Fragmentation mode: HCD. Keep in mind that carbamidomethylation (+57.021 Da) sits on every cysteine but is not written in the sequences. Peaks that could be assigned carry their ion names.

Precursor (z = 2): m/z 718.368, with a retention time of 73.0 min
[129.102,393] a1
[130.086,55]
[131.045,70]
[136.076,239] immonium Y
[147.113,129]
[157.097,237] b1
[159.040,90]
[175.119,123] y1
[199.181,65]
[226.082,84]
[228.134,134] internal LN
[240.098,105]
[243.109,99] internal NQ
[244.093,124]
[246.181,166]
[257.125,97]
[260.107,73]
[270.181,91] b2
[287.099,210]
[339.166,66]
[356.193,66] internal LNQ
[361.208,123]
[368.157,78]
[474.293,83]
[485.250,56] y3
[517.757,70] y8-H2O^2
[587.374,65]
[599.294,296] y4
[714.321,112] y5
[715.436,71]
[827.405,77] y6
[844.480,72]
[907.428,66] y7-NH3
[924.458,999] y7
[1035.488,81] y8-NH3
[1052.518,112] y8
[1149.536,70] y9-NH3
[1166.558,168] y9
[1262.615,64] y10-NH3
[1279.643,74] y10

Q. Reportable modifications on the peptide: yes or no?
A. Reportable modification: yes; carbamylation on the N-terminus.

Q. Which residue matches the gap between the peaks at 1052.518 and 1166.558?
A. The interval measures 114.040 and matches asparagine (N), residue mass 114.043.

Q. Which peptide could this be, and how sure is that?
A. [Carbamyl]-ILNQPLDNYFR
Conf.: confident
Alternative assignments: -

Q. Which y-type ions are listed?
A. y1, y3, y4, y5, y6, y7, y8, y9 and y10.